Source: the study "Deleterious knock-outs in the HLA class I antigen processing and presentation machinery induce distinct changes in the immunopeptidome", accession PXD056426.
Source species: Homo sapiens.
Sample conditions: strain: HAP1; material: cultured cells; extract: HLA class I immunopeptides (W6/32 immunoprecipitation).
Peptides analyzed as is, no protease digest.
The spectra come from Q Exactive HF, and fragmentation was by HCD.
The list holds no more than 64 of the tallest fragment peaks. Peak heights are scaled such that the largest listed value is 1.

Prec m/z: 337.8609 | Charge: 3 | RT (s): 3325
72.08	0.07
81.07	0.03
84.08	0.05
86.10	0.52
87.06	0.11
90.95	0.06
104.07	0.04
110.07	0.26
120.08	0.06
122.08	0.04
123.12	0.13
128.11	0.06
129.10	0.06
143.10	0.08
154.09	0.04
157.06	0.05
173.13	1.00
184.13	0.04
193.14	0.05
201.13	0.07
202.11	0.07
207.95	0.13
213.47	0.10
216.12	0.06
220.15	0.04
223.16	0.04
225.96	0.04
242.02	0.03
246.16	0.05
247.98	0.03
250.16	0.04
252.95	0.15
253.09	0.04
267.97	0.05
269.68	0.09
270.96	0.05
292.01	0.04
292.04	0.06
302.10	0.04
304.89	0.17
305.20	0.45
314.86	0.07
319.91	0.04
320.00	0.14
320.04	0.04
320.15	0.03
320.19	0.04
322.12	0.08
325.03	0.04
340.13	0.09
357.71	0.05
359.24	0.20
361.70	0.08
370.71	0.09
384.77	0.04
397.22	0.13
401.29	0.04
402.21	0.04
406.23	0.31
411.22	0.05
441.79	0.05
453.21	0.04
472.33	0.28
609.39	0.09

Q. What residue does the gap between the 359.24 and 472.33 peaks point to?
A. They sit 113.09 apart, and that matches leucine or isoleucine (L/I) (residue mass 113.08).

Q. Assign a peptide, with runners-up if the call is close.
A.
- SLSDHLLRA, 99%

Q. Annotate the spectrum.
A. 86.10: imm. L/I, 110.07: imm. H, 173.13: a2, 201.13: b2, 246.16: y2, 253.09: internal DH, 305.20: y5++, 322.12: internal SDH-H2O, 340.13: internal SDH, 359.24: y3, 397.22: y7-H2O++, 406.23: y7++, 453.21: internal LSDH, 472.33: y4, 609.39: y5